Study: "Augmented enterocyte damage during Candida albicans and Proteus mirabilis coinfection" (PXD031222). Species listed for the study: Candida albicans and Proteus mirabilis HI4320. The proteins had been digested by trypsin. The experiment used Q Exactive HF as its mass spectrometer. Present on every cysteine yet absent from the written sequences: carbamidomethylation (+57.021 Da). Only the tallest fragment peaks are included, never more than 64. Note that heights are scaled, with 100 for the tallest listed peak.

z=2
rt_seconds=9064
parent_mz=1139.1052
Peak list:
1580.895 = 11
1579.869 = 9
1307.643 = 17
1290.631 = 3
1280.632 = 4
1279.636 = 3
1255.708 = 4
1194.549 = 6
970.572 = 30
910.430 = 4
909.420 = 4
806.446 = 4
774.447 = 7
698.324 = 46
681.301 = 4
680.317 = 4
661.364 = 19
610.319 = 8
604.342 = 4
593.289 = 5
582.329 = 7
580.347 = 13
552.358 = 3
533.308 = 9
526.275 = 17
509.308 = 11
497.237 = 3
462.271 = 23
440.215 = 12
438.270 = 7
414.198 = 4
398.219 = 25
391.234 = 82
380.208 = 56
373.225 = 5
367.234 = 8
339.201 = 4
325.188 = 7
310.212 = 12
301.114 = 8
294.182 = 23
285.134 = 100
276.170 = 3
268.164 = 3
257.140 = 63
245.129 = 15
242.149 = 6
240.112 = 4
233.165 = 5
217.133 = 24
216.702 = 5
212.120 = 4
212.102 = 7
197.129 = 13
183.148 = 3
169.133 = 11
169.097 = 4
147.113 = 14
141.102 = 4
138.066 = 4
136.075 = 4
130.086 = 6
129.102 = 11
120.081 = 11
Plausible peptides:
* HFIQGDPNLDGLPVLGAAAPFK, 0.99
PTMs: none
Calculated monoisotopic mass: 2276.1954 Da
Explained intensity: 90%
Bond coverage: 16 of 21
Neutral mass: 2276.196 Da
Stretches of unproven order: H1-F2, G5-D6, P7-N8, D10-G11, P13-V14
What each peak is: 120.081 is imm. F | 129.102 is y1-H2O | 130.086 is y1-NH3 | 141.102 is int(AP-CO) | 147.113 is y1 | 169.097 is int(AP) | 169.133 is int(PV-CO) | 197.129 is int(PV) | 212.102 is int(PN) | 217.133 is int(PF-CO) | 242.149 is int(IQ) | 245.129 is int(PF) | 257.140 is a2 | 268.164 is int(GLP) | 276.170 is y2-H2O | 285.134 is b2 | 294.182 is y2 | 301.114 is int(QGD) | 310.212 is int(LPV) | 325.188 is int(PNL) | 367.234 is int(GLPV) | 373.225 is y3-H2O | 380.208 is b3-H2O | 391.234 is y3 | 398.219 is b3 | 414.198 is int(IQGD) | 438.270 is int(PVLGA) | 440.215 is int(DPNL) | 462.271 is y4 | 497.237 is int(PNLDG) | 509.308 is int(PVLGAA) | 526.275 is b4 | 533.308 is y5 | 604.342 is y6 | 610.319 is int(PNLDGL) | 661.364 is y7 | 680.317 is b6-H2O | 681.301 is b6-NH3 | 698.324 is b6 | 774.447 is y8 | 909.420 is b8 | 970.572 is y10 | 1194.549 is b11 | 1255.708 is y13 | 1279.636 is a12 | 1280.632 is a12 13C | 1307.643 is b12 | 1579.869 is y16